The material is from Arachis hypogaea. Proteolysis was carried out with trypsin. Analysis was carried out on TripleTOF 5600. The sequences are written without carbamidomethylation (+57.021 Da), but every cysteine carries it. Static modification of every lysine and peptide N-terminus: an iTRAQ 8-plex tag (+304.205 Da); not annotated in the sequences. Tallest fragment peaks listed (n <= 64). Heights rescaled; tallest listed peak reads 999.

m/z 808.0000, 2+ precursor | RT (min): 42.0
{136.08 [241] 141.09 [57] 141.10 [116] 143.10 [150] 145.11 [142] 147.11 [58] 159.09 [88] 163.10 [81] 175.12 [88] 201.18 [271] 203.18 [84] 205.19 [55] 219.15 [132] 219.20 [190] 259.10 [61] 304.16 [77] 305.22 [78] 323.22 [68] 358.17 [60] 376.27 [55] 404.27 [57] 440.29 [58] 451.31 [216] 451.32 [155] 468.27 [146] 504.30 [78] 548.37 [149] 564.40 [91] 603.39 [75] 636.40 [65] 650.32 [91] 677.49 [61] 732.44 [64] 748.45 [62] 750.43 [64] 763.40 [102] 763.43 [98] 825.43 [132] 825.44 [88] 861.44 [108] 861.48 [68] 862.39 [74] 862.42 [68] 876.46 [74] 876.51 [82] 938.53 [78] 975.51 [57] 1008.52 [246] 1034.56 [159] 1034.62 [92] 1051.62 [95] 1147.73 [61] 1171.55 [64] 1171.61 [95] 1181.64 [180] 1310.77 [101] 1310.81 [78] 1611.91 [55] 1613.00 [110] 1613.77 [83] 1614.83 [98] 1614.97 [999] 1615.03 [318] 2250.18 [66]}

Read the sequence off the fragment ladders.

Precursor (2+) at m/z 808.0000: neutral mass 1613.985 Da.

From the C-terminus, the y series, with water plus one proton (19.018) as its origin:
y1 451.32: +432.30 = K(+304.21)
y2 564.40: +113.08 = L/I
y3 677.49: +113.09 = L/I
y(n) 1147.73: +470.24 = a stretch that the mass alone does not identify
From the last y ion to the intact peptide (MH+): 467.26 = Y with the terminal +304.21

Start at 1.007 (a proton) and follow the b series from the N-terminus:
b1 468.27: +467.26 = Y with the terminal +304.21
b(n) 825.43: +357.16 = a stretch that the mass alone does not identify
b(n) 938.53: +113.10 = L/I
b(n) 1051.62: +113.09 = L/I
(MH+ - H2O) less the final b ion: 545.36 = a stretch that the mass alone does not identify

Result: Y[gap 357.16]LLLK, incomplete where a mass is shown. Any L could be I.

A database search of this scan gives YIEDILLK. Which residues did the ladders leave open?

- IED: calculated 357.154, observed 357.16
Peptide mass: 1613.985 Da (calculated).

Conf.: very strong, 99%
Annotated peaks: 136.08 imm(Y); 451.32 y1; 468.27 b1; 564.40 y2; 677.49 y3; 825.43 b4; 938.53 b5; 1034.62 y6; 1051.62 b6; 1147.73 y7